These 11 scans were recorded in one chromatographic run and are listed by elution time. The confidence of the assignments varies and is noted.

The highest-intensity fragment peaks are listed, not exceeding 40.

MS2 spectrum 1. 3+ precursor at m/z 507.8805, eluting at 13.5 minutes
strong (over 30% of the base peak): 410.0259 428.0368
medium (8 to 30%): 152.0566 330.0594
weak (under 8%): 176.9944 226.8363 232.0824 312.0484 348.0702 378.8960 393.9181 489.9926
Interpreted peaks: none made
Rank 1: unknown
Neutral mass: 1520.620 Da

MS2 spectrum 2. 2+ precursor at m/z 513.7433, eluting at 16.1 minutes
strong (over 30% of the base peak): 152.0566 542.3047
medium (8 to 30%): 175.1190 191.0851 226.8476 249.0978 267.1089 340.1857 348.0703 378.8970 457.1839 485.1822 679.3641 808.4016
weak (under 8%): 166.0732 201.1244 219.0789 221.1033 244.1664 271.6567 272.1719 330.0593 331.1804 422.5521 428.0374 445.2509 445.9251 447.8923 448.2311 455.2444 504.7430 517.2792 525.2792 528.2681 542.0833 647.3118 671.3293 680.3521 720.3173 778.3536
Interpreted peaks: {"y1": 175.1190, "a2": 191.0851, "b2": 219.0789, "int EH-H2O": 249.0978, "int EH": 267.1089, "y6(2+)": 271.6567, "y7(2+)": 340.1857, "y5": 445.2509, "a4": 457.1839, "b4": 485.1822, "prec-H2O(2+)": 504.7430, "y6-NH3": 525.2792, "y6": 542.3047, "y7": 679.3641, "y8": 808.4016}
Rank 1: SMEHPGAAAR
Certainty: 0.99
Molecular formula: C41H67N15O14S
Taxon: Escherichia coli
Neutral mass: 1025.472 Da

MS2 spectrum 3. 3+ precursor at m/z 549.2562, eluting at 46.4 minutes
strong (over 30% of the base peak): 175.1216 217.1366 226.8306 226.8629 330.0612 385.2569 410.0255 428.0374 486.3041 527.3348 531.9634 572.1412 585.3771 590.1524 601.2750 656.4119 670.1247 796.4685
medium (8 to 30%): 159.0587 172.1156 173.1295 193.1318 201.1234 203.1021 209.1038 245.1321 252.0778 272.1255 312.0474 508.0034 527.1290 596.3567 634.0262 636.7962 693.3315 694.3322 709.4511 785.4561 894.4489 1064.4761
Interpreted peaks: {"y1": 175.1216, "y3(2+)": 193.1318, "a2": 217.1366, "b2": 245.1321, "y3": 385.2569, "y4": 486.3041, "y5": 585.3771, "y6": 656.4119, "y7": 785.4561}
Rank 1: MLAHC[Glutathione]EAVTPIR
Certainty: 0.90
Molecular formula: C67H112N20O22S3
Taxon: Escherichia coli
Neutral mass: 1644.747 Da

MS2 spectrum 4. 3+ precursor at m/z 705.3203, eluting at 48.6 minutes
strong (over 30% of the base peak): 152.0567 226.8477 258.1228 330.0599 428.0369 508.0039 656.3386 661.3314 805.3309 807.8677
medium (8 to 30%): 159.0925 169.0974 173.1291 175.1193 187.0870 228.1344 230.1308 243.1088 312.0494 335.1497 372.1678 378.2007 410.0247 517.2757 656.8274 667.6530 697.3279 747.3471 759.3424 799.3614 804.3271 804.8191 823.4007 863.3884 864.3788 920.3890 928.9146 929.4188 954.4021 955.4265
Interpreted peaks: {"imm W": 159.0925, "a2": 230.1308, "b2": 258.1228, "b3": 372.1678, "y4": 378.2007, "y6": 661.3314, "y14(2+)": 759.3424, "y15-NH3(2+)": 799.3614, "y15(2+)": 807.8677, "y16-NH3(2+)": 863.3884, "b8-H2O": 864.3788, "y17(2+)": 928.9146, "y17(2+) M+1": 929.4188}
Rank 1: AWNQPGNNGQDRDPWGSSK
Certainty: 0.90
Molecular formula: C89H128N30O31
Taxon: Escherichia coli
Neutral mass: 2112.939 Da

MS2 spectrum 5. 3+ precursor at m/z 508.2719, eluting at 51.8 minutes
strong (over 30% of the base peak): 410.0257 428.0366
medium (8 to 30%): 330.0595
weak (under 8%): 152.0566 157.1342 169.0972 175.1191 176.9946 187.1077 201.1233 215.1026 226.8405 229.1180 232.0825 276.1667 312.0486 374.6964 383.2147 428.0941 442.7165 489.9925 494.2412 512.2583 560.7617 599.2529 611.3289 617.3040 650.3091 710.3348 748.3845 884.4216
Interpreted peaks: {"y1": 175.1191, "y2": 276.1667, "y8(2+)": 442.7165, "y6": 650.3091, "y8": 884.4216}
Rank 1: LGNGIAIPHGTTDTR
Certainty: 0.80
Neutral mass: 1521.794 Da

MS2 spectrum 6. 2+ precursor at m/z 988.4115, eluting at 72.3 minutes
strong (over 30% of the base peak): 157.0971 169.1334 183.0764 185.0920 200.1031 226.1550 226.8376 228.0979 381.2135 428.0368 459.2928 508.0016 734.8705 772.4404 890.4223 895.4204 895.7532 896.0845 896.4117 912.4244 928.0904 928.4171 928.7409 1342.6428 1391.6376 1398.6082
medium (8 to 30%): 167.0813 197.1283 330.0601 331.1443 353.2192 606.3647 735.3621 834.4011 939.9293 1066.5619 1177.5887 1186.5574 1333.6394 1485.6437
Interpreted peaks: {"b2-NH3": 183.0764, "b2": 200.1031, "b3": 331.1443, "y8": 912.4244, "y12": 1398.6082, "y13": 1485.6437}
Rank 1: AQMC[Carbamidomethyl]SPEEMPHDVVTMN
Certainty: 0.80
Neutral mass: 1974.808 Da

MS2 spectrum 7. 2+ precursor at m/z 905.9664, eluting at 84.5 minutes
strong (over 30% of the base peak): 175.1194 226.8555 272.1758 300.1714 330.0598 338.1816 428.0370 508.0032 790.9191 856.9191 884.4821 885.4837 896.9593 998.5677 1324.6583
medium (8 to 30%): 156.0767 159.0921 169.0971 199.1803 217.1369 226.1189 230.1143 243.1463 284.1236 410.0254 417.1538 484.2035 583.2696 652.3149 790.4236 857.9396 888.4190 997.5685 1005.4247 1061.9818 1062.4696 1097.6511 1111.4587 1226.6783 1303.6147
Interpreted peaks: {"y1": 156.0767, "a2": 217.1369, "y3": 417.1538, "prec-H2O(2+)": 896.9593, "y11": 1324.6583}
Rank 1: MLNKPVEELNIITC[Carbamidomethyl]H
Certainty: 0.50
Neutral mass: 1809.918 Da

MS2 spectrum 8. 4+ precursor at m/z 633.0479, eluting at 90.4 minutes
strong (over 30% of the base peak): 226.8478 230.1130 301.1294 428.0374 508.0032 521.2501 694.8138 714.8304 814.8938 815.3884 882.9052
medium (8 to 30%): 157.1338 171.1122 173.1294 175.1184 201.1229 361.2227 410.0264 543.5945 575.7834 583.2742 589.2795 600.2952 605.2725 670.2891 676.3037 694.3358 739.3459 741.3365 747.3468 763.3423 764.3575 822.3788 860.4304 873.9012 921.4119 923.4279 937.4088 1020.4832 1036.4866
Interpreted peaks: {"y1": 175.1184, "b2": 301.1294, "y3": 361.2227, "y4": 521.2501, "b12(2+)": 739.3459, "b15-H2O(2+)": 873.9012, "b15(2+)": 882.9052, "y8": 923.4279}
Rank 1: YHVDFEHLHIGEETGMIC[Carbamidomethyl]VSR
Certainty: 0.90
Molecular formula: C110H165N31O34S2
Taxon: Escherichia coli
Neutral mass: 2528.162 Da

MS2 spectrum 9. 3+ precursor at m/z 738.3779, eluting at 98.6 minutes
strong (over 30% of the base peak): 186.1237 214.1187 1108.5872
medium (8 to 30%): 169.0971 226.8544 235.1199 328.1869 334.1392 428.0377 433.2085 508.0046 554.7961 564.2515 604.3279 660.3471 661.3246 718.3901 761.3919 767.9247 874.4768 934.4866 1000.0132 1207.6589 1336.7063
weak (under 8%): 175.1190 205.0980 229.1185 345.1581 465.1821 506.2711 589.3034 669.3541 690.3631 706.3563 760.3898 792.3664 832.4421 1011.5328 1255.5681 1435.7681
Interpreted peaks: {"y1": 175.1190, "a2": 186.1237, "int GF": 205.0980, "b2": 214.1187, "int EV": 229.1185, "int PH": 235.1199, "int EVV": 328.1869, "int GFE": 334.1392, "b3": 345.1581, "int GFEV": 433.2085, "int MGFE": 465.1821, "y11(2+)": 506.2711, "y12(2+)": 554.7961, "y7": 589.3034, "y13(2+)": 604.3279, "y8": 660.3471, "b12-NH3(2+)": 661.3246, "y15(2+)": 718.3901, "y9": 761.3919, "y16(2+)": 767.9247, "y17(2+)": 832.4421, "y10": 874.4768, "y19(2+)": 934.4866, "y20(2+)": 1000.0132, "y11": 1011.5328, "y12": 1108.5872, "y13": 1207.6589, "y14": 1336.7063, "y15": 1435.7681}
Rank 1: NVMGFEVVEVPHLTAGGAGTAR picked at isotope +1
Certainty: 0.99
Molecular formula: C96H154N28O30S
Neutral mass: 2212.112 Da (M+1 peak)

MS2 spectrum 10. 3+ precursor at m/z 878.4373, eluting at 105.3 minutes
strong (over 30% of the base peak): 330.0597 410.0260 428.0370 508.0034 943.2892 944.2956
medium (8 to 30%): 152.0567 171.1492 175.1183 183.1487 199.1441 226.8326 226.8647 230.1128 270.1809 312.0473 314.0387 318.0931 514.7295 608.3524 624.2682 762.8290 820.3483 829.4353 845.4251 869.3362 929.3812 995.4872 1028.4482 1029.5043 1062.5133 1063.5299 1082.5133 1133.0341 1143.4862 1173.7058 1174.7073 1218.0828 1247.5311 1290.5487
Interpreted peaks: {"a2": 171.1492, "b2": 199.1441, "b3": 270.1809, "y19(2+)": 995.4872, "y21(2+)": 1082.5133, "y22(2+)": 1133.0341, "y24(2+)": 1218.0828}
Rank 1: VVAVTACPTGVAHTFM[Oxidation]AAEAIETEAK
Certainty: 0.60
Neutral mass: 2632.290 Da

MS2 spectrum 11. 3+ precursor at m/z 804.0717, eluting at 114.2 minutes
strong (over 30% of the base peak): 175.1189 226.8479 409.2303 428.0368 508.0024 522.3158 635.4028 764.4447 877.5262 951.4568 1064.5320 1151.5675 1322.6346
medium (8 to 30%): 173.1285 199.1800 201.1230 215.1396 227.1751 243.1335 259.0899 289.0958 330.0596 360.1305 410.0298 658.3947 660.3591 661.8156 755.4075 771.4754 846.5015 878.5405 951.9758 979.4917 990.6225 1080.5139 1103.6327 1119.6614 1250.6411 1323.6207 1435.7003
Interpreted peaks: {"y1": 175.1189, "b8": 877.5262}
Rank 1: LGITFVFVTHDQEEALTMSDR picked at isotope +1
Certainty: 0.25
Neutral mass: 2409.193 Da (M+1 peak)

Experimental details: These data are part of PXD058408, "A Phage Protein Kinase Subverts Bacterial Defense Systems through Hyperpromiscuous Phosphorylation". Sample origin: Escherichia coli. The sample: material: cells. Cleavage enzyme: trypsin. How were the ions fragmented? By HCD.